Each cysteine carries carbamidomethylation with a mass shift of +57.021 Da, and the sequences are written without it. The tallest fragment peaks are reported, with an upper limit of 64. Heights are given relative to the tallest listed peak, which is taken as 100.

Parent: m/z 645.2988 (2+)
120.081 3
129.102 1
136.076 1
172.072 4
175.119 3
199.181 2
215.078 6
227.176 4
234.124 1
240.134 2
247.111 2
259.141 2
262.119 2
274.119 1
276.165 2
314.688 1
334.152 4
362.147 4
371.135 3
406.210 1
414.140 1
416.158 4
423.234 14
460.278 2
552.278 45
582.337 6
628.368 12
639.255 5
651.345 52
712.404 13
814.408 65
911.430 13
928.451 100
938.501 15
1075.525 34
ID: [Carbamyl]-GNFNYVEFTR (very likely)
Modifications: carbamylation on the N-terminus
Calculated mass: 1288.5837 Da
Precursor mass error: -0.5 ppm
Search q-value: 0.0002
Measured neutral mass: 1288.583 Da
Residues the ladder does not order: G1-N2
Explained peaks:
* 120.081 = imm(F)
* 136.076 = imm(Y)
* 175.119 = y1
* 215.078 = b2
* 234.124 = int(NF-CO)
* 259.141 = y2-NH3
* 262.119 = int(NF)
* 276.165 = y2
* 334.152 = a3
* 362.147 = b3
* 406.210 = y3-NH3
* 423.234 = y3
* 552.278 = y4
* 639.255 = b5
* 651.345 = y5
* 814.408 = y6
* 911.430 = y7-NH3
* 928.451 = y7
* 1075.525 = y8

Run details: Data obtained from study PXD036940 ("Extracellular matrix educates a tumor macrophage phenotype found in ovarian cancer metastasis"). Organism(s): Homo sapiens. Decellularized tissue sections; ECM enriched, solubilized in 8 M urea, reduced, alkylated, Lys-C and trypsin digested; label-free nanoUPLC-MS/MS (Orbitrap), Mascot search. Sample details: clinical group: ovarian cancer metastasis; extract: ECM enrichment, urea solubilization, trypsin digest. Digestion enzyme: trypsin. The peptides were measured on Q Exactive.